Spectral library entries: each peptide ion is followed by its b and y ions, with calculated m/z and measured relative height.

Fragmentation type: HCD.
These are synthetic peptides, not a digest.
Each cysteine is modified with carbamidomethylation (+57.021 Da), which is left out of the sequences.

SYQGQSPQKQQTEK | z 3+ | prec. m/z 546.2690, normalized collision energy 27
peak 693.852 I=100 = y12++
peak 629.823 I=78 = y11++
peak 251.103 I=18 = b2
peak 537.283 I=7 = y9++
peak 493.767 I=5 = y8++
peak 986.527 I=3 = y8
peak 379.161 I=3 = b3
peak 775.384 I=3 = y13++
peak 1073.559 I=2 = y9
peak 601.312 I=2 = y10++
peak 147.113 I=2 = y1
peak 633.320 I=2 = y5
peak 377.203 I=1 = y3
peak 505.262 I=1 = y4
peak 276.155 I=1 = y2
peak 381.211 I=1 = y6++
peak 761.415 I=1 = y6

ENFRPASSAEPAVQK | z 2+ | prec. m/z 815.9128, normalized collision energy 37
peak 1089.496 I=100 = b10
peak 1257.586 I=29 = b12
peak 960.453 I=26 = b9
peak 275.171 I=25 = y2
peak 147.113 I=23 = y1
peak 542.330 I=21 = y5
peak 547.262 I=20 = b4
peak 1356.654 I=18 = b13
peak 374.240 I=16 = y3
peak 644.315 I=16 = b5
peak 244.093 I=13 = b2
peak 889.416 I=6 = b8
peak 545.252 I=4 = b10++
peak 480.730 I=4 = b9++

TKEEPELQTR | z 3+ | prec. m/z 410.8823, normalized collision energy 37
peak 404.225 I=100 = y3
peak 517.309 I=79 = y4
peak 175.119 I=49 = y1
peak 276.167 I=45 = y2
peak 488.235 I=31 = b4
peak 230.150 I=24 = b2
peak 359.193 I=18 = b3
peak 646.352 I=17 = y5
peak 714.330 I=10 = b6
peak 585.288 I=8 = b5
peak 293.148 I=6 = b5++
peak 743.405 I=5 = y6
peak 244.621 I=2 = b4++
peak 372.206 I=2 = y6++
peak 414.211 I=1 = b7++
peak 872.447 I=1 = y7
peak 357.669 I=1 = b6++
peak 180.100 I=1 = b3++
peak 1001.490 I=1 = y8
peak 202.616 I=1 = y3++

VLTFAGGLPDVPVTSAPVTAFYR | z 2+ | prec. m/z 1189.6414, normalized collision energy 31
peak 1619.843 I=100 = y15
peak 1308.695 I=67 = y12
peak 853.457 I=22 = y7
peak 646.356 I=20 = b7
peak 1407.763 I=14 = y13
peak 759.440 I=13 = b8
peak 1112.573 I=9 = y10
peak 924.494 I=8 = y8
peak 314.207 I=7 = b3
peak 1846.970 I=7 = y18
peak 1011.526 I=7 = y9
peak 532.313 I=6 = b5
peak 213.160 I=6 = b2
peak 485.251 I=6 = y3
peak 175.119 I=6 = y1
peak 1070.588 I=4 = b11
peak 556.288 I=4 = y4
peak 1522.790 I=3 = y14
peak 1789.948 I=3 = y17
peak 657.336 I=3 = y5
peak 1732.927 I=3 = y16
peak 810.425 I=2 = y15++
peak 654.851 I=2 = y12++
peak 338.182 I=2 = y2

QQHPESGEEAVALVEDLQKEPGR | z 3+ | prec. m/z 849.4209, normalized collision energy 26
peak 1077.040 I=100 = y20++
peak 329.193 I=42 = y3
peak 394.183 I=36 = b3
peak 1145.569 I=18 = y21++
peak 1071.543 I=17 = y9
peak 1170.611 I=16 = y10
peak 1109.535 I=14 = b20++
peak 586.331 I=13 = y5
peak 596.765 I=13 = b11++
peak 458.236 I=10 = y4
peak 1283.695 I=10 = y11
peak 1354.733 I=10 = y12
peak 714.389 I=9 = y6
peak 632.284 I=9 = b12++
peak 677.870 I=9 = y12++
peak 963.992 I=9 = y18++
peak 547.231 I=7 = b10++
peak 1192.523 I=7 = b11
peak 827.473 I=7 = y7
peak 942.500 I=7 = y8
peak 197.595 I=3 = b3++

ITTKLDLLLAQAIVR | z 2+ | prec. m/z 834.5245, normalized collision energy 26
peak 1111.683 I=100 = y10
peak 770.488 I=93 = y7
peak 657.404 I=80 = y6
peak 1224.767 I=75 = y11
peak 727.459 I=73 = y13++
peak 883.572 I=63 = y8
peak 557.366 I=52 = b5
peak 898.561 I=50 = b8
peak 676.935 I=44 = y12++
peak 996.656 I=43 = y9
peak 785.477 I=39 = b7
peak 777.983 I=38 = y14++
peak 672.393 I=37 = b6
peak 586.367 I=35 = y5
peak 1011.645 I=32 = b9
peak 175.119 I=25 = y1
peak 444.282 I=21 = b4
peak 458.309 I=18 = y4
peak 1082.682 I=16 = b10
peak 274.187 I=15 = y2
peak 387.271 I=9 = y3
peak 1453.910 I=9 = y13
peak 215.139 I=8 = b2
peak 1352.862 I=7 = y12
peak 1210.741 I=6 = b11
peak 1493.930 I=5 = b14
peak 1281.778 I=5 = b12
peak 1394.862 I=3 = b13

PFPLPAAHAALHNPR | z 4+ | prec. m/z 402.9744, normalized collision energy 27
peak 577.812 I=100 = y11++
peak 385.544 I=27 = y11+++
peak 245.128 I=16 = b2
peak 386.215 I=12 = y3
peak 455.590 I=12 = y13+++
peak 458.249 I=10 = y8++
peak 493.768 I=8 = y9++
peak 634.355 I=8 = y12++
peak 529.286 I=7 = y10++
peak 778.432 I=7 = y7
peak 272.172 I=6 = y2
peak 707.395 I=6 = y6
peak 523.274 I=5 = y4
peak 389.720 I=4 = y7++
peak 504.613 I=4 = y14+++
peak 455.265 I=4 = b4
peak 636.358 I=3 = y5
peak 423.239 I=3 = y12+++
peak 262.140 I=2 = y4++
peak 305.835 I=2 = y8+++
peak 342.181 I=2 = b3
peak 175.119 I=2 = y1
peak 682.881 I=1 = y13++
peak 487.266 I=1 = b10++
peak 915.491 I=1 = y8
peak 318.682 I=1 = y5++
peak 354.201 I=1 = y6++
peak 623.355 I=1 = b6
peak 329.514 I=1 = y9+++
peak 446.575 I=1 = b13+++
peak 986.528 I=1 = y9
peak 543.808 I=1 = b11++
peak 1057.565 I=1 = y10
peak 408.561 I=1 = b12+++
peak 694.392 I=1 = b7
peak 353.193 I=1 = y10+++

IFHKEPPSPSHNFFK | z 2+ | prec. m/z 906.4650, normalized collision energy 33
peak 1157.574 I=100 = y10
peak 655.356 I=61 = b5
peak 398.219 I=51 = b3
peak 526.314 I=24 = b4
peak 876.436 I=15 = y7
peak 1286.616 I=15 = y11
peak 776.389 I=11 = y13++
peak 1060.521 I=10 = y9
peak 1414.711 I=9 = y12
peak 555.293 I=8 = y4
peak 963.468 I=6 = y8
peak 579.291 I=5 = y10++
peak 692.352 I=5 = y5
peak 294.181 I=5 = y2
peak 686.344 I=4 = b12++
peak 759.878 I=4 = b13++
peak 441.250 I=4 = y3
peak 147.113 I=3 = y1
peak 752.409 I=3 = b6
peak 707.859 I=3 = y12++
peak 833.412 I=2 = b14++

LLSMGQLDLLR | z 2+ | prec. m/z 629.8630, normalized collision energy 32
peak 1032.551 I=100 = y9
peak 814.478 I=62 = y7
peak 227.175 I=38 = b2
peak 945.519 I=24 = y8
peak 314.207 I=21 = b3
peak 629.398 I=20 = y5
peak 401.287 I=15 = y3
peak 516.314 I=14 = y4
peak 757.457 I=11 = y6
peak 175.119 I=10 = y1
peak 1145.635 I=7 = y10
peak 288.203 I=4 = y2
peak 473.263 I=2 = y8++
peak 573.321 I=1 = y10++
peak 516.779 I=1 = y9++
peak 379.232 I=1 = y6++
peak 858.439 I=1 = b8
peak 445.248 I=1 = b4
peak 502.269 I=1 = b5
peak 743.412 I=1 = b7
peak 407.743 I=1 = y7++